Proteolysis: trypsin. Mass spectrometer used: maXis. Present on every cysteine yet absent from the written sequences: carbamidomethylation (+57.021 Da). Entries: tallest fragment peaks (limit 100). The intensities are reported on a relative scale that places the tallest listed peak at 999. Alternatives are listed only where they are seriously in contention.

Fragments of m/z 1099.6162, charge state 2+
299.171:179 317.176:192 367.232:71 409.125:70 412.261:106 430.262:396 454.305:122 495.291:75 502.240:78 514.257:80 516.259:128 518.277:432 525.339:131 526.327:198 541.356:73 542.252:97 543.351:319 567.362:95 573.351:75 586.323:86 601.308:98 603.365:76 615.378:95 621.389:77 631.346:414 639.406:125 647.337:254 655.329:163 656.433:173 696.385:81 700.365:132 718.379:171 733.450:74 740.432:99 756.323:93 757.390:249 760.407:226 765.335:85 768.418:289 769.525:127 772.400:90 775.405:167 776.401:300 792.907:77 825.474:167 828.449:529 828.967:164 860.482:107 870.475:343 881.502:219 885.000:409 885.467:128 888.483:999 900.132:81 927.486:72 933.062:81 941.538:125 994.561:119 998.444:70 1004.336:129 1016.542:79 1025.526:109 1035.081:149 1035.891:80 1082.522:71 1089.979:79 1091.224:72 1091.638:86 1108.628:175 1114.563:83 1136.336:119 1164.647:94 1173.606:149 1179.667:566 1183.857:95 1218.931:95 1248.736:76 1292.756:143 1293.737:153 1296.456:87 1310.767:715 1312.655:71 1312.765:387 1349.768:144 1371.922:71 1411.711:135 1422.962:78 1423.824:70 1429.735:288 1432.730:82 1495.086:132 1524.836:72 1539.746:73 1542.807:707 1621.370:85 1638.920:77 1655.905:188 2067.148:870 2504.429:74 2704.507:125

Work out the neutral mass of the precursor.
Multiplying (m/z − 1.00728) by 2 gives a neutral mass of 2197.218 Da.

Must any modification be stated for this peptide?
None to report.

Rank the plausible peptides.
IQEFLSGLPEDTVLLLLNAI 99%

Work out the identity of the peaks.
299.171	y3-H2O
317.176	y3
430.262	y4
454.305	int. LLLN
526.327	y5-NH3
543.351	y5
631.346	b5
639.406	y6-NH3
655.329	int. PEDTVL
656.433	y6
700.365	b6-H2O
718.379	b6
757.390	b7-H2O
769.525	y7
775.405	b7
870.475	b8-H2O
888.483	b8
1114.563	b10
1292.756	y12-H2O
1293.737	y12-NH3
1310.767	y12
1312.655	b12-H2O
1411.711	b13-H2O
1423.824	y13
1429.735	b13
1542.807	b14
1655.905	b15
2067.148	b19

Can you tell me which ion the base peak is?
The m/z 888.483 peak is b8, meaning the first 8 residues (IQEFLSGL), charge 1+.

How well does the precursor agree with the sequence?
Calc. m/z 1099.6196, error -3.1 ppm.

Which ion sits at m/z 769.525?
m/z 769.525 = y7; the last 7 residues (LLLLNAI), charge 1+.